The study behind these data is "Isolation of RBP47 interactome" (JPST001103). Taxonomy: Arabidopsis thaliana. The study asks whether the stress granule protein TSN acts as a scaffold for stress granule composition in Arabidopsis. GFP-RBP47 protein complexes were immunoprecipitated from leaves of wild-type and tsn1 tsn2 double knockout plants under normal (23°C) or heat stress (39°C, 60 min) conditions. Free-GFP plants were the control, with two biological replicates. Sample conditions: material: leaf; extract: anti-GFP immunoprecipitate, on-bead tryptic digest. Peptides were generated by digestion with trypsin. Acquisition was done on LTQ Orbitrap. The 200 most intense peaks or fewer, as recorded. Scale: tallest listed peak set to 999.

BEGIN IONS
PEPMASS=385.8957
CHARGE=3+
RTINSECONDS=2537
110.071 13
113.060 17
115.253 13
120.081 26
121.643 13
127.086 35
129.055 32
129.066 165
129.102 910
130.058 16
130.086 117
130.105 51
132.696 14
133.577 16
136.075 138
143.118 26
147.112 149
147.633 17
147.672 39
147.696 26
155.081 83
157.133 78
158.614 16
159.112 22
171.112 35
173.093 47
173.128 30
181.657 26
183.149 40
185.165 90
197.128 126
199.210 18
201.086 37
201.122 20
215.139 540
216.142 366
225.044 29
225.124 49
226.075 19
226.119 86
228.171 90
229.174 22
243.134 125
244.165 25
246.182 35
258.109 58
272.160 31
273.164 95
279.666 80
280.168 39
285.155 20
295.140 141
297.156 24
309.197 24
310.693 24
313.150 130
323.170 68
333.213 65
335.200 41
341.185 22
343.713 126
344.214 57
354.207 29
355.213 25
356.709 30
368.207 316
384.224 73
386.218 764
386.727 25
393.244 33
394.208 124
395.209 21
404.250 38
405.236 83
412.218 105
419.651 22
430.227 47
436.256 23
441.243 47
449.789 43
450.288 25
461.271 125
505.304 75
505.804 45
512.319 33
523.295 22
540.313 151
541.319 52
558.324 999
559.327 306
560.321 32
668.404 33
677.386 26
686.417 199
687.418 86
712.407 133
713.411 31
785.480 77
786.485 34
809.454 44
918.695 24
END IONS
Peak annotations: y1 +K 147.112 | y2 +V 246.182 | y3 +S 333.213 | y4 +A 404.250 | y5 +G 461.271 | y6 +P 558.324 | y6++ 279.666 | y7 +K 686.417 | y7++ 343.713 | y8 +V 785.480 | y8++ 393.244 | y9++ +L 449.789 | b2 +GA 129.066 | b3 +E 258.109 | y1-H2O 129.102 | y1-NH3 130.086 | y2-H2O 228.171 | y6-H2O 540.313 | y7-H2O 668.404 | y7-NH3++ 335.200 | y10-H2O++ 505.304 | b8-NH3++ 368.207 | int. PG-CO 127.086 | int. PG 155.081 | int. AE-CO 173.093 | int. AE 201.086 | int. EL-CO 215.139 | int. EL-H2O 225.124 | int. PGA 226.119 | int. EL 243.134 | int. PGAS 313.150 | int. PGASV 412.218 | y1-H2O 13C 130.105 | y2-H2O 13C 229.174 | y6++ 13C 280.168 | y7++ 13C 344.214 | y9++ 13C 450.288 | y10-H2O++ 13C 505.804 | y6-H2O 13C 541.319 | y6 13C 559.327 | y7 13C 687.418 | y8 13C 786.485
Leading candidate: GAELVKPGASVK
Certainty: confident, 99%
Formula: C51H90N14O16; Calculated mass: 1154.6659 Da; Mass error: -0.6 ppm; Explained intensity: 63%; Bonds covered: 10 of 11; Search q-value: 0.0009; Precursor neutral mass: 1154.665 Da; Peptide ends: one end was not made by the enzyme; Stretches of unproven order: G1-A2